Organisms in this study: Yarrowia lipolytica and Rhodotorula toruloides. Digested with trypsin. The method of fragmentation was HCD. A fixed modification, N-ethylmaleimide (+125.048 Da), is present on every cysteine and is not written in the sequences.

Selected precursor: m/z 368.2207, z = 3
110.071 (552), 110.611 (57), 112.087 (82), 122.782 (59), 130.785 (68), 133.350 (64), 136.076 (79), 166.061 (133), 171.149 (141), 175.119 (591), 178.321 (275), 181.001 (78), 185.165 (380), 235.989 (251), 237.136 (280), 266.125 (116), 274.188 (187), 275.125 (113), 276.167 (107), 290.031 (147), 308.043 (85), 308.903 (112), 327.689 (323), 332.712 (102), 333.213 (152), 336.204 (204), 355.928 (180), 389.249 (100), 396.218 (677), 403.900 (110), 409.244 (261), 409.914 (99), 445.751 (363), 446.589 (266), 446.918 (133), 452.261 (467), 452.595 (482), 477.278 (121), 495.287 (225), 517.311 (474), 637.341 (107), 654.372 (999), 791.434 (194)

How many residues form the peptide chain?
It contains 9 residues.

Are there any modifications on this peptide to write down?
No reportable modification.

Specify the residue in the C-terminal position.
Arginine, symbol R.

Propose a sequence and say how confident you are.
IVVHHQITR
ID confidence: 0.99
Alternatives: none close

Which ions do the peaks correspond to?
654.372: y5, 396.218: y6++, 175.119: y1, 110.071: immonium H, 517.311: y4, 185.165: a2, 445.751: y7++, 327.689: y5++, 237.136: int VH, 495.287: y8++, 336.204: int VVH, 791.434: y6, 266.125: int HQ, 275.125: int HH, 276.167: y2, 637.341: y5-NH3, 389.249: y3, 112.087: immonium R-NH3

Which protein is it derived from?
FGENESH: predicted gene_8.424 protein (FGENESH: predicted gene_8.424, A0A0K3CIB7, Rhodotorula toruloides), residues 368 to 376; number of other genes with the same peptide: 3.